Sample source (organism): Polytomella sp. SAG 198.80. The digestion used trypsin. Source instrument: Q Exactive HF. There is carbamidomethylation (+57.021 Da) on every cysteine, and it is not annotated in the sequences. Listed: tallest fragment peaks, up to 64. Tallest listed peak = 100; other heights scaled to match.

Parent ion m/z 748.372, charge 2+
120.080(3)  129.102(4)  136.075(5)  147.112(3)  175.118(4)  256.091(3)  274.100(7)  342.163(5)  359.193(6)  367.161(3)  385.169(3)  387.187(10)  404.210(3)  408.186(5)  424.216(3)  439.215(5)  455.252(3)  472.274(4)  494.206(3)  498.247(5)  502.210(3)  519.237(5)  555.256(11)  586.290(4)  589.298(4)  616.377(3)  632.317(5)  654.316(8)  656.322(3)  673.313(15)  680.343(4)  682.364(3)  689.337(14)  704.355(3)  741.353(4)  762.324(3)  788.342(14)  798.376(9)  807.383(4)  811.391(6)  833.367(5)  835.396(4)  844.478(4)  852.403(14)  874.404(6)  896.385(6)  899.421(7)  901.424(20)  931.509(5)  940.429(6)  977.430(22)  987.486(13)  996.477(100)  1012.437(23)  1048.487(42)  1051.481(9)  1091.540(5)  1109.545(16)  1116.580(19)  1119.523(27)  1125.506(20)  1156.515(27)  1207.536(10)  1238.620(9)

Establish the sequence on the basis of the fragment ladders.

The neutral mass is 1494.729 Da for the 2+ precursor at m/z 748.372.

y series | from C-terminus | start H2O + H+ (19.018):
y1 147.112: +128.094 = K
y3 408.186: +261.074 = a gap (could be C(+57.02) + T, or M(+15.99) + N, in either order)
y4 555.256: +147.070 = F
y5 654.316: +99.060 = V
y6 741.353: +87.037 = S
y7 798.376: +57.023 = G
y8 899.421: +101.045 = T
y9 996.477: +97.056 = P
y10 1109.545: +113.068 = L/I
Gap from the last y ion to MH+: 386.19 = a stretch of undetermined residues

The b-ion series, read from the N-terminus, with a start of 1.007 (one proton):
b? 274.100: +273.093 = a gap (could be S + W, in either order)
b? 387.187: +113.087 = L/I

Combined: (273.093 Da)LLPTGSVF(261.074 Da)K. These steps give only the mass of each gap. Mass does not tell L from I, so L stands for either.

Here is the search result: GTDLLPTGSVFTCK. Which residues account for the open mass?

273.093: GTD, 273.096 by calculation
261.074: TC[+57.0215], 261.078 by calculation
Peptide mass: 1494.739 Da (calculated).

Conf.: 99%
Fragment annotation:
120.080 → immonium F
129.102 → y1-H2O
147.112 → y1
256.091 → b3-H2O
274.100 → b3
387.187 → b4
408.186 → y3
555.256 → y4
654.316 → y5
680.343 → b7-H2O
741.353 → y6
798.376 → y7
899.421 → y8
996.477 → y9
1091.540 → y10-H2O
1109.545 → y10
Likely also present: SSNSAFLDSFYEK (2+), giving y3 439.215, y5 673.313, y6 788.342, y7 901.424, y8 1048.487, y9 1119.523